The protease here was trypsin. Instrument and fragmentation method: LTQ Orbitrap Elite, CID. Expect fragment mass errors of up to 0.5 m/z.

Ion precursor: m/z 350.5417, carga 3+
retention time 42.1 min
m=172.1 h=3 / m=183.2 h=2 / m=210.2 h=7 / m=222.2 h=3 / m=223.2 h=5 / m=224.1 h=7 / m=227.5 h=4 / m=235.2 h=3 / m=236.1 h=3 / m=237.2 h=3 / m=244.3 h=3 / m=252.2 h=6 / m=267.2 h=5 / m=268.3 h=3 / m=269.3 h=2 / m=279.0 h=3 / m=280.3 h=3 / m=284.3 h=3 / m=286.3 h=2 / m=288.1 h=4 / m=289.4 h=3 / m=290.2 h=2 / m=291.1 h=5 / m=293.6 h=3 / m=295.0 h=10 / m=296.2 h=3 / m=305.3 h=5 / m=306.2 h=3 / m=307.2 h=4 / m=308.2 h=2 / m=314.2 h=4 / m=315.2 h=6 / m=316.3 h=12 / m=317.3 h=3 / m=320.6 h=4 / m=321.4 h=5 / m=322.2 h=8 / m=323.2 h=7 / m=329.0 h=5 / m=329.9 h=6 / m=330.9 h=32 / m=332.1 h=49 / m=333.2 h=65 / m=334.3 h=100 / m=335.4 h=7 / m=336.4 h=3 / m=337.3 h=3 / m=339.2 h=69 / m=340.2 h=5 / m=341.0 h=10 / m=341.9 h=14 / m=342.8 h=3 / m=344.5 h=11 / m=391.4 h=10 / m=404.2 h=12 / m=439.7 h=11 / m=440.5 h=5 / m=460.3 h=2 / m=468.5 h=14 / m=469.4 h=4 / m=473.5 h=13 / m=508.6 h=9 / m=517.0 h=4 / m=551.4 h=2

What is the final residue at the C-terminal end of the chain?
Lysine, i.e. K.

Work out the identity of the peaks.
391.4	y7^2
439.7	y8^2
468.5	y9^2
172.1	b2

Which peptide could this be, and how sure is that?
NGPLTLGLHK
Assignment confidence: fairly confident, 90%

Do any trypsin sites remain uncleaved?
No.